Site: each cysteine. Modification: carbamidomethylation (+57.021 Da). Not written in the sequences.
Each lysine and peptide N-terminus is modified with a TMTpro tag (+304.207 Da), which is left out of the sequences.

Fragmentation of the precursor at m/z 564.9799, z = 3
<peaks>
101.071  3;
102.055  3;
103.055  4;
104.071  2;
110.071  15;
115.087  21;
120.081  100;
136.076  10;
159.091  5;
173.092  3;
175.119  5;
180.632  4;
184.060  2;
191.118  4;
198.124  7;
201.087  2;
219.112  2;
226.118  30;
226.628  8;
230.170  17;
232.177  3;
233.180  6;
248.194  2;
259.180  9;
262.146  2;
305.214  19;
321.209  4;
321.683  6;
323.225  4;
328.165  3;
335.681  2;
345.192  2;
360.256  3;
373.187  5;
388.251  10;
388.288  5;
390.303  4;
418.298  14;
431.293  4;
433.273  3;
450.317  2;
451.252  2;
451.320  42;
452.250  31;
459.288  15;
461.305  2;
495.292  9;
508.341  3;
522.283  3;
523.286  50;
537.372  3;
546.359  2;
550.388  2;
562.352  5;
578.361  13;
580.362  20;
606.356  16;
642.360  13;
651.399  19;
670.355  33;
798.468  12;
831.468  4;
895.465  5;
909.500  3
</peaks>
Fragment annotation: 451.32 y1 +K, 580.36 y2 +E, 651.40 y3 +A, 798.47 y4 +F, 452.25 b1 +M[Oxidation], 523.29 b2 +A, 670.36 b3 +F, 895.47 b5 +PQ, 562.35 y2-H2O, 909.50 y5-NH3, 459.29 b2-CH4SO, 606.36 b3-CH4SO, 831.47 b5-CH4SO, 495.29 a2, 642.36 a3, 173.09 int AE-CO, 191.12 int AF-CO, 198.12 int PQ-CO, 201.09 int AE, 219.11 int AF, 226.12 int PQ, 373.19 int FPQ, 101.07 immonium Q, 102.06 immonium E, 120.08 immonium F, 305.21 whole tag
First choice: M[Oxidation]AFPQFAEK 99%
PTMs: oxidation on M1
Calculated mass: 1691.9202 Da
Precursor error: -1.4 ppm
Bond coverage: 7 of 8
Protein: Ubiquitin carboxyl-terminal hydrolase 14 (USP14, P54578)
Position in protein: 181-189
Organism: Homo sapiens
Measured neutral mass: 1691.918 Da
Termini: one end was not made by the enzyme
Stretches of unproven order: P4-Q5

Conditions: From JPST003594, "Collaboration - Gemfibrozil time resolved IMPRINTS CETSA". The specimen is from Homo sapiens. Digest: trypsin. For these measurements the instrument was Q Exactive and fragmentation was done by HCD.